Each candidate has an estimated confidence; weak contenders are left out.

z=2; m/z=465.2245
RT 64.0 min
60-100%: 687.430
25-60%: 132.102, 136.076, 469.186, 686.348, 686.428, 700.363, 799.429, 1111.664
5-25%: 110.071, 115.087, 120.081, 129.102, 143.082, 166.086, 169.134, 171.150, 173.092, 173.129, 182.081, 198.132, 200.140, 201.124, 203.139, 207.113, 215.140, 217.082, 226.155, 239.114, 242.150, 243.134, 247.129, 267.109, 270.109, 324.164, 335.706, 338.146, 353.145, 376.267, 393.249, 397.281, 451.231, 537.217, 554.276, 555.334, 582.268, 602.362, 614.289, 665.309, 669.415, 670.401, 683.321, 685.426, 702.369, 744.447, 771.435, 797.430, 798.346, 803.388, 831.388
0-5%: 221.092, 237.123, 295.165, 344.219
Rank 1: HEAMITDL (confident, 99%)
Molecular formula: C39H64N10O14S | Calculated monoisotopic mass: 928.4324 Da | Error: +2.2 ppm | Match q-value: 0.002 | Precursor neutral mass: 928.434 Da
Interpreted peaks: 132.10 is y1+, 247.13 is y2+, 267.11 is b2+, 338.15 is b3+, 469.19 is b4+, 582.27 is b5+, 683.32 is b6+, 798.35 is b7+, 665.31 is b6-H2O+, 239.11 is a2+, 554.28 is a5+, 110.07 is immonium H

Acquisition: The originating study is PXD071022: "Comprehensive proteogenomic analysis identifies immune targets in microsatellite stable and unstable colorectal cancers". The sample under study is from Homo sapiens. Conditions of this sample: material: primary tumor tissue (large intestine); clinical group: colorectal adenocarcinoma; extract: HLA class I peptides (W6/32 immunoprecipitation). Prep note: protease digestion skipped. Run on Orbitrap Ascend.